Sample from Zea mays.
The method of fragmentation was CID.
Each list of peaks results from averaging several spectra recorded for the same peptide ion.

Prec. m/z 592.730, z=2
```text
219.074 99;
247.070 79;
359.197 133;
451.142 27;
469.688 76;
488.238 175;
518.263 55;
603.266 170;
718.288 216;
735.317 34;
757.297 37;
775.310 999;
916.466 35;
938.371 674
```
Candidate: DMYGDDEPSR
Probability correct: 99%
Mods: none; Theoretical neutral mass: 1183.4452 Da; Cleavages seen: 6 of 9; Order not fixed by the main ion series: D1-M2, P8-R10
Peaks accounted for:
219.07: a2
247.07: b2
359.20: y3
451.14: internal-YGDD
469.69: y8 2+
488.24: y4
603.27: y5
718.29: y6
757.30: y7-H2O
775.31: y7
938.37: y8